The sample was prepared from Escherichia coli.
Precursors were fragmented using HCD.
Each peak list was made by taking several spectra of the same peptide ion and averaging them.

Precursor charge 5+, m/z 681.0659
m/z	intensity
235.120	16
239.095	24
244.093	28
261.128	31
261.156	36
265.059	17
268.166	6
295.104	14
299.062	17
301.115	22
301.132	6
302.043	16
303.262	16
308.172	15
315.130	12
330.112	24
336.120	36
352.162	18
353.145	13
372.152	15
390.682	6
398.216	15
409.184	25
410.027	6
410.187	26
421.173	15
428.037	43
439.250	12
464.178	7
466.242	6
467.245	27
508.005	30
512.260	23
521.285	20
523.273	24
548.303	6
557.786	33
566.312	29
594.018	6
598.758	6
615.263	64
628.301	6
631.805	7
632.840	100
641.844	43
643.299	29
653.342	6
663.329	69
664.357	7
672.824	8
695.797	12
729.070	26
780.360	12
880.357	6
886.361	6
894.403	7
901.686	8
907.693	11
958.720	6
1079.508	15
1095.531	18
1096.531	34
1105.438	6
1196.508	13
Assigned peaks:
m/z 261.156: y3 +GGK
m/z 398.216: y4 +H
m/z 512.260: y5 +N
m/z 643.299: y6 +M
m/z 780.360: y7 +H
m/z 390.682: y7^2
m/z 894.403: y8 +N
m/z 1196.508: y11 +GNM
m/z 598.758: y11^2
m/z 695.797: y13^2 +GH
m/z 336.120: b3 +YGD
m/z 464.178: b4 +Q
Shortlist:
1. YGDQAM(+15.99)AGMDHSQM(+15.99)MGHMGHGNMNHMNHGGK | unlikely
2. YGDQAM(+15.99)AGMDHSQMM(+15.99)GHMGHGNMNHMNHGGK | unlikely
3. YGDQAM(+15.99)AGMDHSQMMGHM(+15.99)GHGNMNHMNHGGK | unlikely
4. YGDQAM(+15.99)AGM(+15.99)DHSQMMGHMGHGNMNHMNHGGK | unlikely